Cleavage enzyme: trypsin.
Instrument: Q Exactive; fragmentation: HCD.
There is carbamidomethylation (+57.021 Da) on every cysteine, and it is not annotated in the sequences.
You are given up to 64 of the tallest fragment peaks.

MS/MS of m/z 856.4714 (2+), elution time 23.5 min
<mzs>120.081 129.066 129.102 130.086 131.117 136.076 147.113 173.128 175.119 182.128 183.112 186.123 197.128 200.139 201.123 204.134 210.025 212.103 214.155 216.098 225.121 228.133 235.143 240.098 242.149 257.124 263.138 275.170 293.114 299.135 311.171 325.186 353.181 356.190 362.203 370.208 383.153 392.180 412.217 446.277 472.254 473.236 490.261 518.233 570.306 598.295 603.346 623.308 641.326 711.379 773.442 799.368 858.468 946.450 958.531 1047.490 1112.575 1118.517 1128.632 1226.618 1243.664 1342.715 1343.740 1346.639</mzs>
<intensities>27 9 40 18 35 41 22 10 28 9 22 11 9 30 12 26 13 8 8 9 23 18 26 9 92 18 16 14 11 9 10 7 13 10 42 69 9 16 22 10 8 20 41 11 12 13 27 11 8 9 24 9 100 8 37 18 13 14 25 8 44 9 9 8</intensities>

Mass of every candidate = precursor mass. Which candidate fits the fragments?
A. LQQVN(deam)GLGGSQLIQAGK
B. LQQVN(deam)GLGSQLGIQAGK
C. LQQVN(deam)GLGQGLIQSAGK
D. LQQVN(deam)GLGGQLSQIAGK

The peptide is LQQVN(deam)GLGQGLIQSAGK (C).

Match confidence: 0.99
Fragment assignments: int AG (129.066), y1-H2O (129.102), y1-NH3 (130.086), y1 (147.113), y2-H2O (186.123), int QV-CO (200.139), y2 (204.134), a2 (214.155), int QS (216.098), b2-NH3 (225.121), int QV (228.133), b2 (242.149), int QQ (257.124), y3 (275.170), b3-NH3 (353.181), int QQV (356.190), y4 (362.203), b3 (370.208), y5-H2O (472.254), y5-NH3 (473.236), y5 (490.261), y6 (603.346), b6-H2O (623.308), b6 (641.326), y8 (773.442), y10 (958.531), y12 (1128.632), y13 (1243.664), y14 (1342.715)